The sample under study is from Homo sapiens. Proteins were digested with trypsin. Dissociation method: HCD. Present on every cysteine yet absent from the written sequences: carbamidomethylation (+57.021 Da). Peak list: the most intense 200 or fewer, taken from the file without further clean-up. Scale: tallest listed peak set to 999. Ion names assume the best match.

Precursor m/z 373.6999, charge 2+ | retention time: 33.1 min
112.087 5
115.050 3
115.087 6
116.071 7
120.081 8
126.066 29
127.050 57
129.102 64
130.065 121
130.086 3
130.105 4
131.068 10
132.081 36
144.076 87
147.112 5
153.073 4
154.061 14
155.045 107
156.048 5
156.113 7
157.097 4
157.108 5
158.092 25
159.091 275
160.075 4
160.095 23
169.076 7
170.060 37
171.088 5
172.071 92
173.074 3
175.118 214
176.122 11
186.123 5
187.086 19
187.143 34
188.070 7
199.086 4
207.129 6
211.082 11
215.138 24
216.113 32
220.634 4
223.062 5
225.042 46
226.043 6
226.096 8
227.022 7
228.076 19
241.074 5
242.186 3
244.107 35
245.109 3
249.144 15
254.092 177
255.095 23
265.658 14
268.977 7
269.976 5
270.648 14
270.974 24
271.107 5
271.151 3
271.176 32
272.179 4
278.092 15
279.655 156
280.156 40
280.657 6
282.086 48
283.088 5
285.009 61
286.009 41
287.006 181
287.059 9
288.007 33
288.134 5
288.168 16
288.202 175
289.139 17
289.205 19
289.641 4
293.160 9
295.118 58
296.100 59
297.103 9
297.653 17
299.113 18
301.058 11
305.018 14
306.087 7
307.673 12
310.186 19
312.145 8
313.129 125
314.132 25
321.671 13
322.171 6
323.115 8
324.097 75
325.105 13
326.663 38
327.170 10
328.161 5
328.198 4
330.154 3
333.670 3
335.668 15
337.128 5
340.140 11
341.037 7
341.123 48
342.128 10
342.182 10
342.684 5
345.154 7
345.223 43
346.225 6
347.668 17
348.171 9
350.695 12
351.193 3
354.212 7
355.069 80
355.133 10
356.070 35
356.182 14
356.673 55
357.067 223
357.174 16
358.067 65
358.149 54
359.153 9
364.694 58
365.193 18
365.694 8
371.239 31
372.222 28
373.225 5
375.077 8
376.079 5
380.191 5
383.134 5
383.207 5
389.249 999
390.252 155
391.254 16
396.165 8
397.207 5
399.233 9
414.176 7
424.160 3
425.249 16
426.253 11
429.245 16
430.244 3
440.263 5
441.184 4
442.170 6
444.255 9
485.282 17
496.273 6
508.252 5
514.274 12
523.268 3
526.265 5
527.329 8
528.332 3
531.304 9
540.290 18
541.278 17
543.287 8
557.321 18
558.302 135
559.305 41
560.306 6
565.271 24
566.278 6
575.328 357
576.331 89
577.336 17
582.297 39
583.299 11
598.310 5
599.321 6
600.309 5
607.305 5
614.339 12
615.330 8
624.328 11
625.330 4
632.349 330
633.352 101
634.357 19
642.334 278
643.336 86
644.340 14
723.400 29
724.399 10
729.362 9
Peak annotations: y1 +R 175.118 | y2 +L 288.202 | y3 +T 389.249 | y4 +W 575.328 | y4 2+ 288.168 | y5 +G 632.349 | b2 +NG 172.071 | b3 +W 358.149 | y1-H2O 157.108 | y1-NH3 158.092 | y2-NH3 271.176 | y3-H2O 371.239 | y4-H2O 557.321 | y4-NH3 558.302 | y4-NH3 2+ 279.655 | y5-H2O 614.339 | y5-H2O 2+ 307.673 | b2-H2O 154.061 | b2-NH3 155.045 | b3-H2O 340.140 | b3-NH3 341.123 | b4-H2O 441.184 | b4-NH3 442.170 | a2 144.076 | a3 330.154 | parent-H2O 2+ 364.694 | int TL-CO 187.143 | int TL 215.138 | int GW-CO 216.113 | int GW 244.107 | int WT 288.134 | int GWT 345.154 | immonium R-NH3 112.087 | immonium W 159.091 | b2-NH3 isotope 156.048 | immonium W isotope 160.095 | b2 isotope 173.074 | y1 isotope 176.122 | int GW isotope 245.109 | y2-NH3 isotope 272.179 | y4-NH3 2+ isotope 280.156 | y4-NH3 2+ 2nd isotope 280.657 | y2 isotope 289.205 | b3-NH3 isotope 342.128 | b3 isotope 359.153 | parent-H2O 2+ isotope 365.193 | parent-H2O 2+ 2nd isotope 365.694 | y3 isotope 390.252 | y3 2nd isotope 391.254 | y4-NH3 isotope 559.305 | y4-NH3 2nd isotope 560.306 | y4 isotope 576.331 | y4 2nd isotope 577.336 | y5 isotope 633.352 | y5 2nd isotope 634.357
Sequence: NGWTLR
P(correct): 0.98
Alternative assignments: none close
Modifications: none
Theoretical neutral mass: 745.3871 Da
Matched intensity: 55%
From protein: Oxysterol-binding protein 1 (OSBP, P22059)
Measured neutral mass: 745.385 Da
Order taken from the database: none